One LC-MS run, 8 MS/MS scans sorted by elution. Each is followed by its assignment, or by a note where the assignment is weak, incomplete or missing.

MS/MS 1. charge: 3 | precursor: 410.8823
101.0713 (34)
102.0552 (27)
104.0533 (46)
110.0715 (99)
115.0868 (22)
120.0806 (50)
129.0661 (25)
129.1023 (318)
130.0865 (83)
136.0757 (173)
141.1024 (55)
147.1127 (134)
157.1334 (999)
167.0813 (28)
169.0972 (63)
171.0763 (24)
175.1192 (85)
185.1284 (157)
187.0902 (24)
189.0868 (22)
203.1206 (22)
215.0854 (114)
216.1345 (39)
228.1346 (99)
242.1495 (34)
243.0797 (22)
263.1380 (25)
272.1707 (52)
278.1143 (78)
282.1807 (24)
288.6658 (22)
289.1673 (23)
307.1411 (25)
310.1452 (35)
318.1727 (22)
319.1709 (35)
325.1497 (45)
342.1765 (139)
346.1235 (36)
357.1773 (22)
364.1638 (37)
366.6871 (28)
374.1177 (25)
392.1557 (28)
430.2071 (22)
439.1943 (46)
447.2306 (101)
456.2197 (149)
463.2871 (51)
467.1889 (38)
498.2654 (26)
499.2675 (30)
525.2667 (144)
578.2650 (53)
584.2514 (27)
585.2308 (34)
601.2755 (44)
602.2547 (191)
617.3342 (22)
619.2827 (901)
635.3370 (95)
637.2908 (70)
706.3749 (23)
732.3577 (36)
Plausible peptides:
* PALQDAGDTSKK (confidence 90%)
Mods: none; Precursor mass error: -0.1 ppm; Protein match: Glycophorin-C (Gypc, Q78HU7); Residues: 80-91; Measured neutral mass: 1229.625 Da
Ion assignments:
| m/z | ion |
|---|---|
| 101.0713 | Q immonium |
| 129.1023 | y(1)-H2O |
| 130.0865 | y(1)-NH3 |
| 141.1024 | a(2) |
| 147.1127 | y(1) |
| 169.0972 | b(2) |
| 282.1807 | b(3) |
| 318.1727 | y(6)++ |
| 463.2871 | y(4) |
| 525.2667 | b(5) |
| 635.3370 | y(6) |
| 706.3749 | y(7) |

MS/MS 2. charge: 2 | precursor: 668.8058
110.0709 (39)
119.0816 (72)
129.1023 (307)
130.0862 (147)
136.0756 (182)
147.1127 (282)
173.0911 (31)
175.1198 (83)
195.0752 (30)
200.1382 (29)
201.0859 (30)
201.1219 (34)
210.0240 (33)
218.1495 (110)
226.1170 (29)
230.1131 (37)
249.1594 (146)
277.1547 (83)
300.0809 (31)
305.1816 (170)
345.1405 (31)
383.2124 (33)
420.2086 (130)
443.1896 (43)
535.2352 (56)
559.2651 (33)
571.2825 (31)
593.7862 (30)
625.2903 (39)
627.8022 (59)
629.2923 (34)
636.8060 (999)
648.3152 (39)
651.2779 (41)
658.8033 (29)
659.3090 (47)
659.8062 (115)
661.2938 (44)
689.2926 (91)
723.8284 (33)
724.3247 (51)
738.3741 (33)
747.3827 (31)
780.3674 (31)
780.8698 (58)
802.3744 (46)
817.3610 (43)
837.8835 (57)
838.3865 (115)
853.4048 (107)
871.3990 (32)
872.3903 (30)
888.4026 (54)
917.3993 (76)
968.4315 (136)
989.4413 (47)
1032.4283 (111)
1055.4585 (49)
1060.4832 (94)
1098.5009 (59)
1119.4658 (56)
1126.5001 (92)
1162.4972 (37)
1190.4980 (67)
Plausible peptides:
* (+27.99)-REEM(+15.99)VLDDSAK (confidence 70%)
* none of these (confidence 30%)
Measured neutral mass: 1335.597 Da
Ion assignments:
| m/z | ion |
|---|---|
| 129.1023 | y(1)-H2O |
| 130.0862 | y(1)-NH3 |
| 147.1127 | y(1) |
| 200.1382 | y(2)-H2O |
| 201.1219 | y(2)-NH3 |
| 218.1495 | y(2) |
| 305.1816 | y(3) |
| 420.2086 | y(4) |
| 443.1896 | b(3) |
| 535.2352 | y(5) |
| 625.2903 | b(5)-CH4SO |
| 636.8060 | parent-CH4SO++ |
| 648.3152 | y(6) |
| 659.8062 | parent-H2O++ |
| 661.2938 | a(5) |
| 689.2926 | b(5) |
| 738.3741 | b(6)-CH4SO |
| 747.3827 | y(7) |
| 802.3744 | b(6) |
| 853.4048 | b(7)-CH4SO |
| 917.3993 | b(7) |
| 968.4315 | b(8)-CH4SO |
| 1032.4283 | b(8) |
| 1055.4585 | b(9)-CH4SO |
| 1119.4658 | b(9) |
| 1126.5001 | b(10)-CH4SO |
| 1162.4972 | a(10) |
| 1190.4980 | b(10) |

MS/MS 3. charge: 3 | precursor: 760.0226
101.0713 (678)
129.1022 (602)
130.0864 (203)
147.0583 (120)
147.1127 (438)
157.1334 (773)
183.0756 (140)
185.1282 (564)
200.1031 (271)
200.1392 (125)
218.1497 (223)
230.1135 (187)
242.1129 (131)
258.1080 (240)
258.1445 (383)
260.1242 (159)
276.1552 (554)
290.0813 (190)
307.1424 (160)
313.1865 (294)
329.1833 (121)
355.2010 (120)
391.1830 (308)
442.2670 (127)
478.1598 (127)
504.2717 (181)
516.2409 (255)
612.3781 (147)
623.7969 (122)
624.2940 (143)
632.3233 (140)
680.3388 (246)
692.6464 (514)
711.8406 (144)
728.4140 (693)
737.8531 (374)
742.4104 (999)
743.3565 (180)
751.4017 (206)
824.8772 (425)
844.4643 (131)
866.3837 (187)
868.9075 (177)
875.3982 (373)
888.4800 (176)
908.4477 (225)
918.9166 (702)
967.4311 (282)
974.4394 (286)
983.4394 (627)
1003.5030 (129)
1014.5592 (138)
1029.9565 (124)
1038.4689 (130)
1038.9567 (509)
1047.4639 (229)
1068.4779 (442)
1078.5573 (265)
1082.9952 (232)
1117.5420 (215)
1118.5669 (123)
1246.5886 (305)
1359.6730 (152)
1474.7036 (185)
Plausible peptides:
* LAQESTM(+57.02)DVENDKQQLDEK (confidence 45%)
* LAQESTMD(+57.02)VENDKQQLDEK (confidence 30%)
* none of these (confidence 25%)
Too few site-determining ions to place the modification firmly.
Measured neutral mass: 2277.046 Da
Ion assignments (first sequence):
| m/z | ion |
|---|---|
| 101.0713 | Q immonium |
| 129.1022 | y(1)-H2O |
| 130.0864 | y(1)-NH3 |
| 147.1127 | y(1) |
| 157.1334 | a(2) |
| 185.1282 | b(2) |
| 200.1031 | internal-AQ |
| 230.1135 | internal-QE-CO |
| 258.1080 | internal-QE |
| 258.1445 | y(2)-H2O |
| 276.1552 | y(2) |
| 313.1865 | b(3) |
| 391.1830 | y(3) |
| 504.2717 | y(4) |
| 623.7969 | y(10)++ |
| 624.2940 | y(10)++ isotope |
| 632.3233 | y(5) |
| 743.3565 | y(6)-NH3 |
| 824.8772 | y(13)++ |
| 875.3982 | y(14)++ |
| 888.4800 | y(7) |
| 918.9166 | y(15)++ |
| 974.4394 | y(16)-H2O++ |
| 983.4394 | y(16)++ |
| 1003.5030 | y(8) |
| 1038.4689 | y(17)-H2O++ |
| 1038.9567 | y(17)-NH3++ |
| 1047.4639 | y(17)++ |
| 1082.9952 | y(18)++ |
| 1117.5420 | y(9) |
| 1246.5886 | y(10) |

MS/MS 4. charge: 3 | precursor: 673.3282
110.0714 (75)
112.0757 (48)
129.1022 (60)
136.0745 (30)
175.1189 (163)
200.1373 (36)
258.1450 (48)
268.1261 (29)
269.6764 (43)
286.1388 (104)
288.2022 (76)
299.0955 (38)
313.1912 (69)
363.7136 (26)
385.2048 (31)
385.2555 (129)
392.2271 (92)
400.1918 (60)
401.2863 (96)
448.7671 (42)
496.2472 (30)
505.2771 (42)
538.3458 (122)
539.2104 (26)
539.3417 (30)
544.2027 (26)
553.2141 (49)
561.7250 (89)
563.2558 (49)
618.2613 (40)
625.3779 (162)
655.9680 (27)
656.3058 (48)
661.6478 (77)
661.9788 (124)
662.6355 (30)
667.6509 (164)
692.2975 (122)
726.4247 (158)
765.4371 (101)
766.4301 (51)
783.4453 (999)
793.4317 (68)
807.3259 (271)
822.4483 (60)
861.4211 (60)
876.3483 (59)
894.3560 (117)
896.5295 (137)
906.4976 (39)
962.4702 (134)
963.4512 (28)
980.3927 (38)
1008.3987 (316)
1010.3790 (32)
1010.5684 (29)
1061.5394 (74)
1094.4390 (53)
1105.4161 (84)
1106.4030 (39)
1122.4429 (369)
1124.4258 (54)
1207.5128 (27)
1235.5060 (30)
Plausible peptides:
* (+27.99)-AGSRYEDSNNLGTSHLLR (confidence 85%)
* none of these (confidence 15%)
Mods: formylation on the N-terminus; Precursor mass error: +0.7 ppm; Protein match: Cytochrome b-c1 complex subunit 2, mitochondrial (Uqcrc2, Q9DB77); Residues: 67-84; Measured neutral mass: 2016.963 Da
Ion assignments:
| m/z | ion |
|---|---|
| 110.0714 | H immonium |
| 136.0745 | Y immonium |
| 175.1189 | y(1) |
| 269.6764 | y(4)++ |
| 288.2022 | y(2) |
| 313.1912 | y(5)++ |
| 363.7136 | y(6)++ |
| 392.2271 | y(7)++ |
| 400.1918 | b(4) |
| 401.2863 | y(3) |
| 448.7671 | y(8)++ |
| 538.3458 | y(4) |
| 553.2141 | b(10)-NH3++ |
| 561.7250 | b(10)++ |
| 563.2558 | b(5) |
| 618.2613 | b(11)++ |
| 625.3779 | y(5) |
| 667.6509 | parent-NH3+++ |
| 692.2975 | b(6) |
| 726.4247 | y(6) |
| 765.4371 | y(7)-H2O |
| 783.4453 | y(7) |
| 807.3259 | b(7) |
| 876.3483 | b(8)-H2O |
| 894.3560 | b(8) |
| 896.5295 | y(8) |
| 1008.3987 | b(9) |
| 1010.5684 | y(9) |
| 1105.4161 | b(10)-NH3 |
| 1122.4429 | b(10) |

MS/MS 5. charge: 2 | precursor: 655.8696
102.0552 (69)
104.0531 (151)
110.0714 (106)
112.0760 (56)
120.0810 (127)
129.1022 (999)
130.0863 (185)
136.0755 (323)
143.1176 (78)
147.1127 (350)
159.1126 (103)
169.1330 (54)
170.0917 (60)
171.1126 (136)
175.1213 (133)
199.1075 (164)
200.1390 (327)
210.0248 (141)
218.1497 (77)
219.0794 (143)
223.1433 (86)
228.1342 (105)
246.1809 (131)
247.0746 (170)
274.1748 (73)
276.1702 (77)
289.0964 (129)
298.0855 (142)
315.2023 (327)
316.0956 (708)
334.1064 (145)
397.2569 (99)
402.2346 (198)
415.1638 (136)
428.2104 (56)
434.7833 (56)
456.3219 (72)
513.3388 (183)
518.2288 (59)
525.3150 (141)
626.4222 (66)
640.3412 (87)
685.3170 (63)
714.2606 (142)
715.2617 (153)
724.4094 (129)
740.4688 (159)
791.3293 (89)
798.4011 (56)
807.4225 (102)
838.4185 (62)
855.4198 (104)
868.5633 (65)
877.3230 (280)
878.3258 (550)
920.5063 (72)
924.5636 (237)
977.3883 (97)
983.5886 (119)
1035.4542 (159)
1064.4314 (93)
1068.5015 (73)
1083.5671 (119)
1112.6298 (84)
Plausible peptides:
* (+27.99)-AVEDKNIGPLVK (confidence 85%)
* none of these (confidence 15%)
Mods: formylation on the N-terminus; Precursor mass error: +0.4 ppm; Protein match: NADH-ubiquinone oxidoreductase 75 kDa subunit, mitochondrial (Ndufs1, Q91VD9); Residues: 159-170; Measured neutral mass: 1309.725 Da
Ion assignments:
| m/z | ion |
|---|---|
| 102.0552 | E immonium |
| 129.1022 | y(1)-H2O |
| 130.0863 | y(1)-NH3 |
| 147.1127 | y(1) |
| 171.1126 | a(2) |
| 199.1075 | b(2) |
| 246.1809 | y(2) |
| 428.2104 | b(8)++ |
| 434.7833 | y(8)++ |
| 456.3219 | y(4) |
| 513.3388 | y(5) |
| 626.4222 | y(6) |
| 685.3170 | b(6) |
| 740.4688 | y(7) |
| 798.4011 | b(7) |
| 855.4198 | b(8) |
| 868.5633 | y(8) |
| 983.5886 | y(9) |
| 1112.6298 | y(10) |

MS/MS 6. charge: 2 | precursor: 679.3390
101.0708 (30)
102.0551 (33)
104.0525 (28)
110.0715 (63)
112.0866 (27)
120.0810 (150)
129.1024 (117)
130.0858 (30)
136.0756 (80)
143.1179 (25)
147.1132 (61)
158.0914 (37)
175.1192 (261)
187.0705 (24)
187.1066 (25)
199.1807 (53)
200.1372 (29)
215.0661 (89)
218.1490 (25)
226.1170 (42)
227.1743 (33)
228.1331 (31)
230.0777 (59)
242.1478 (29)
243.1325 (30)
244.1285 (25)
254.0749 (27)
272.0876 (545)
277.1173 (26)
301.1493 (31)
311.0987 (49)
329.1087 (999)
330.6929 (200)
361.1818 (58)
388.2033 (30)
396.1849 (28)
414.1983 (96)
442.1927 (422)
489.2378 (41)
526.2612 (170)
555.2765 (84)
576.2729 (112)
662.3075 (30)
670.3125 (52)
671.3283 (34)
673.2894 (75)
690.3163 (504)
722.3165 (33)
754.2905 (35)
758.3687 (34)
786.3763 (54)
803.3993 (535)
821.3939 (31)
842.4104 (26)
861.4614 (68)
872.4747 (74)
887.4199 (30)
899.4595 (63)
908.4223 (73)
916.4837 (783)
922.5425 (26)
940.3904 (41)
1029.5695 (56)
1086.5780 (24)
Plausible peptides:
* (+27.99)-GEGGILINSQGER (confidence 90%)
Mods: formylation on the N-terminus; Precursor mass error: +0.1 ppm; Protein match: Succinate dehydrogenase [ubiquinone] flavoprotein subunit, mitochondrial (Sdha, Q8K2B3); Residues: 313-325; Measured neutral mass: 1356.663 Da
Ion assignments:
| m/z | ion |
|---|---|
| 101.0708 | Q immonium |
| 102.0551 | E immonium |
| 112.0866 | R-NH3 immonium |
| 158.0914 | y(1)-NH3 |
| 175.1192 | y(1) |
| 187.0705 | a(2) |
| 199.1807 | internal-IL-CO |
| 200.1372 | internal-IN-CO |
| 215.0661 | b(2) |
| 227.1743 | internal-IL |
| 228.1331 | internal-IN |
| 254.0749 | b(3)-H2O |
| 272.0876 | b(3) |
| 311.0987 | b(4)-H2O |
| 329.1087 | b(4) |
| 361.1818 | y(3) |
| 414.1983 | a(5) |
| 442.1927 | b(5) |
| 489.2378 | y(4) |
| 555.2765 | b(6) |
| 576.2729 | y(5) |
| 673.2894 | y(6)-NH3 |
| 690.3163 | y(6) |
| 786.3763 | y(7)-NH3 |
| 803.3993 | y(7) |
| 899.4595 | y(8)-NH3 |
| 916.4837 | y(8) |
| 1029.5695 | y(9) |

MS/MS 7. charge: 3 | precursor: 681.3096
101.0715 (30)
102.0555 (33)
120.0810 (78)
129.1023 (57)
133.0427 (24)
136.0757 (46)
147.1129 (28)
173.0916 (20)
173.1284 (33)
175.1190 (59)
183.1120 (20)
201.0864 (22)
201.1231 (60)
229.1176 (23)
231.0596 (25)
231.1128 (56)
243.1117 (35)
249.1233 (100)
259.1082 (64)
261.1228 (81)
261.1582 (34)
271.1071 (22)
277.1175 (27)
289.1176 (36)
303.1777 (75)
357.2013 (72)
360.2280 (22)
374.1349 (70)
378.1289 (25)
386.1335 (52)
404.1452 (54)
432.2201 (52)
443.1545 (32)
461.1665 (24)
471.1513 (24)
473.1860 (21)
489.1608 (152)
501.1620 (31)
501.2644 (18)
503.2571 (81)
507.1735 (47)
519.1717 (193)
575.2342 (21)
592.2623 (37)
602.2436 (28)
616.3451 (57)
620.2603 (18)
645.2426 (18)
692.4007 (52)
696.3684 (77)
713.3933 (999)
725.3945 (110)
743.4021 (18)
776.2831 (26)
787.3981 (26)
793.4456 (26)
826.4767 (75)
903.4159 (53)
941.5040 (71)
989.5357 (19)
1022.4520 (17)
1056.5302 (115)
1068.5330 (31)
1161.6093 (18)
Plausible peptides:
* KHNNC(+47.98)MAEC(+57.02)LTPTIYAK (confidence 35%)
* none of these (confidence 65%)
Measured neutral mass: 2040.907 Da
Ion assignments:
| m/z | ion |
|---|---|
| 102.0555 | E immonium |
| 129.1023 | y(1)-H2O |
| 133.0427 | C(cam) immonium |
| 136.0757 | Y immonium |
| 147.1129 | y(1) |
| 201.1231 | y(2)-NH3 |
| 645.2426 | b(5) |
| 692.4007 | y(6) |
| 776.2831 | b(6) |
| 793.4456 | y(7) |

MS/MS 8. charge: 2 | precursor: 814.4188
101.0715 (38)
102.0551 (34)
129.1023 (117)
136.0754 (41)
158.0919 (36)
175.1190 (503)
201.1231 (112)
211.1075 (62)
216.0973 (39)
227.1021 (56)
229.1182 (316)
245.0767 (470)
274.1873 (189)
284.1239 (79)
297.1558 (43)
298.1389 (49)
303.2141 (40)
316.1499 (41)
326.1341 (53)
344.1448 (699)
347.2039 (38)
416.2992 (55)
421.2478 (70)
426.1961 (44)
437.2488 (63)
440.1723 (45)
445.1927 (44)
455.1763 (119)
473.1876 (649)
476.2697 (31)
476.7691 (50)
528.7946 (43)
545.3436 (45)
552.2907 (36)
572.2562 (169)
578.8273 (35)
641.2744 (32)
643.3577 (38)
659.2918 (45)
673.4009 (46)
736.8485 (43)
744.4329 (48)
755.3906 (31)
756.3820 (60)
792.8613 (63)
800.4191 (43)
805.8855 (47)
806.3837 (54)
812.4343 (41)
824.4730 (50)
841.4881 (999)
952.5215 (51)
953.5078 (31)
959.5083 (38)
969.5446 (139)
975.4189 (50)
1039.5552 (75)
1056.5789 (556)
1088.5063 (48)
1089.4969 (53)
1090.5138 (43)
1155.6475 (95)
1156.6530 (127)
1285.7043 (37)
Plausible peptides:
* (+27.99)-SLDEVSQPAQELKR (confidence 90%)
Mods: formylation on the N-terminus; Precursor mass error: +1.1 ppm; Protein match: Collagen alpha-3(VI) chain (Col6a3, E9PWQ3); Residues: 560-573; Measured neutral mass: 1626.823 Da
Ion assignments:
| m/z | ion |
|---|---|
| 101.0715 | Q immonium |
| 102.0551 | E immonium |
| 158.0919 | y(1)-NH3 |
| 175.1190 | y(1) |
| 201.1231 | a(2) |
| 211.1075 | b(2)-H2O |
| 216.0973 | internal-SQ |
| 229.1182 | b(2) |
| 245.0767 | internal-DE |
| 297.1558 | internal-QPA |
| 303.2141 | y(2) |
| 316.1499 | a(3) |
| 326.1341 | b(3)-H2O |
| 344.1448 | b(3) |
| 416.2992 | y(3) |
| 421.2478 | y(7)++ |
| 426.1961 | internal-PAQE |
| 445.1927 | a(4) |
| 455.1763 | b(4)-H2O |
| 473.1876 | b(4) |
| 476.2697 | y(8)-H2O++ |
| 476.7691 | y(8)-NH3++ |
| 528.7946 | y(9)++ |
| 545.3436 | y(4) |
| 572.2562 | b(5) |
| 641.2744 | b(6)-H2O |
| 659.2918 | b(6) |
| 673.4009 | y(5) |
| 744.4329 | y(6) |
| 841.4881 | y(7) |
| 952.5215 | y(8)-NH3 |
| 969.5446 | y(8) |
| 1039.5552 | y(9)-NH3 |
| 1056.5789 | y(9) |
| 1155.6475 | y(10) |
| 1156.6530 | y(10) isotope |

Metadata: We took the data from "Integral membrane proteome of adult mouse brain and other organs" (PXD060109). The sample material stems from Mus musculus. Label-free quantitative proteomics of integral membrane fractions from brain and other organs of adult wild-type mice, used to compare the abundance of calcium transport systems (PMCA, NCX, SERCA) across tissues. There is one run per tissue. Sample conditions: genotype: wild type; material: skeletal muscle; extract: integral membrane fraction (carbonate-extracted); time: adult. The peptides result from digestion with trypsin.